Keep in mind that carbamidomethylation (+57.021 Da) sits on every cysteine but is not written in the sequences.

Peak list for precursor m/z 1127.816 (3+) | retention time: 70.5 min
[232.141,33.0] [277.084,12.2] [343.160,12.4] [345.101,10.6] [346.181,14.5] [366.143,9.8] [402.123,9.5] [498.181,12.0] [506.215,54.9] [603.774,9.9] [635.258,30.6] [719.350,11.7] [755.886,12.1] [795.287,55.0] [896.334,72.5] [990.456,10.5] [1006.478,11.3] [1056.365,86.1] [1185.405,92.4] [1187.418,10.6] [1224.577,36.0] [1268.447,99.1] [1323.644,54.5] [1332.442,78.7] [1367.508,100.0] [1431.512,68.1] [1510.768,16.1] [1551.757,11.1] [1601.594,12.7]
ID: GKWYAGNTQFAVLNDDGIVM[Oxidation]ECTCECNGR
Probability: 99%
Not ruled out: none close
Modifications: oxidation on M20
Molecular formula: C140H213N41O49S4
Backbone bonds with an ion: 13 of 28
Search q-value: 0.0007
From protein: Uncharacterized protein (DPMN_031324, A0A9D4RH80)
Species: Dreissena polymorpha
What each peak is: 232.141: y2, 277.084: internal M[Oxidation]E, 343.160: internal LND, 345.101: internal NDD, 346.181: y3, 402.123: internal NDDG, 506.215: y4, 635.258: y5, 795.287: y6, 896.334: y7, 1006.478: b9, 1056.365: y8, 1185.405: y9, 1224.577: b11, 1268.447: y10-CH4SO, 1323.644: b12, 1332.442: y10, 1367.508: y11-CH4SO, 1431.512: y11

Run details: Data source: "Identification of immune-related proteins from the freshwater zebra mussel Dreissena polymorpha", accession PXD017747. The biological material was derived from Dreissena polymorpha. The proteins had been digested by trypsin. Instrument of acquisition: Q Exactive HF.